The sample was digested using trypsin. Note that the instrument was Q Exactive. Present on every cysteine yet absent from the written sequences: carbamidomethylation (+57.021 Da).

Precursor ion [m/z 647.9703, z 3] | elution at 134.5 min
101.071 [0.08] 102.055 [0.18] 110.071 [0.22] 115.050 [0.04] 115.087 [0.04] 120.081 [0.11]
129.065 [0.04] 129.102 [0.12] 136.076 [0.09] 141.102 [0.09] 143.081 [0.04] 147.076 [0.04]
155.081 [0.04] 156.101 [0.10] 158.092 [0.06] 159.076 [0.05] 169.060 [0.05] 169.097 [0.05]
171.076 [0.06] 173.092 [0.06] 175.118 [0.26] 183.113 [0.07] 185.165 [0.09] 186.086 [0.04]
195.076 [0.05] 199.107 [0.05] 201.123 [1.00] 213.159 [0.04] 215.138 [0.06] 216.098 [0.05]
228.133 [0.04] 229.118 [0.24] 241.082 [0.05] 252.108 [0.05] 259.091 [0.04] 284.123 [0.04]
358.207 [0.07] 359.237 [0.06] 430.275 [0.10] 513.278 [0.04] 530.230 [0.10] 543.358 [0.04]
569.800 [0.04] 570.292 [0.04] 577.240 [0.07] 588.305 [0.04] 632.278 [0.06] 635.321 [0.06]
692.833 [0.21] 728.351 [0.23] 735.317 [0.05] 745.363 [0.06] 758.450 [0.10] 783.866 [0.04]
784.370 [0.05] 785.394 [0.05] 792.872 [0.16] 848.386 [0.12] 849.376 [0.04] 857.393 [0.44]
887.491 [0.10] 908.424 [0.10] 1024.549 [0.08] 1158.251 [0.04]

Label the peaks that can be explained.
175.118 y1
359.237 y3
430.275 y4
543.358 y5
758.450 y7
887.491 y8
1024.549 y9
569.800 y10^2
635.321 y11^2
692.833 y12^2
728.351 y13^2
792.872 y14^2
857.393 y15^2
229.118 b2
158.092 y1-NH3
783.866 y14-H2O^2
848.386 y15-H2O^2
201.123 a2
115.087 int AA-CO
143.081 int AA
216.098 int SQ
241.082 int EE-H2O
252.108 int NH
259.091 int EE
101.071 immonium Q
102.055 immonium E
110.071 immonium H
784.370 y14-H2O^2+i

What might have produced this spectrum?
DIEEAN(+0.98)MNHESQLAALR (prob. 0.90) / DIEEANMN(+0.98)HESQLAALR (prob. 0.05)
Same sequence; the site is what is uncertain.

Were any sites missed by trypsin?
Zero missed sites.

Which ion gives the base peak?
That peak, m/z 201.123, is a2: the first 2 residues (DI), charge 1+, minus CO.